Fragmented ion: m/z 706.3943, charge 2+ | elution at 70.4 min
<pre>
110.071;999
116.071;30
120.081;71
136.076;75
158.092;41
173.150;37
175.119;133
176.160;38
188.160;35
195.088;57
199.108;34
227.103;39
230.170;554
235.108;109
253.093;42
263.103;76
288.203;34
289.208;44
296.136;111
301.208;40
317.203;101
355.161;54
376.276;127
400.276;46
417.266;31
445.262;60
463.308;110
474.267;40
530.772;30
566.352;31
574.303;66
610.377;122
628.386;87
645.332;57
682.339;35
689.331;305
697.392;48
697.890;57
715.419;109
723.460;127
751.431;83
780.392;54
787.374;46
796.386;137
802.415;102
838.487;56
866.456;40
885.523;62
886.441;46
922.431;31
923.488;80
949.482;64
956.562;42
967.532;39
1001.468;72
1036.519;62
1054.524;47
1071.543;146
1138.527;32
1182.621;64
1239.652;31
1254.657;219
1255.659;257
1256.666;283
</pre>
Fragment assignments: 376.276 = y1 | 463.308 = y2 | 610.377 = y3 | 723.460 = y4 | 838.487 = y5 | 967.532 = y6 | 317.203 = b1 | 445.262 = b2 | 574.303 = b3 | 689.331 = b4 | 802.415 = b5 | 949.482 = b6 | 1036.519 = b7 | 289.208 = a1 | 417.266 = a2 | 697.392 = prec-H2O(2+) | 120.081 = Imm-F | 230.170 = cleaved tag | 697.890 = prec-H2O(2+) M+1
ID: (tmt)-SQEDIFSK(tmt) 99%
Theoretical neutral mass: 1410.7760 Da
Backbone bonds with an ion: 7 of 7
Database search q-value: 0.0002
Protein: Acyl carrier protein (acpP, Q31QV1)
Residues: 2-9
Protein's organism: Synechococcus elongatus
Measured neutral mass: 1410.774 Da

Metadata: The biological source of the sample is Synechococcus elongatus PCC 7942 = FACHB-805. The sample: strain: PCC 7942; time: dawn; extract: soluble supernatant fraction. The protease used was trypsin. Data were collected with HCD fragmentation on Orbitrap Fusion Lumos.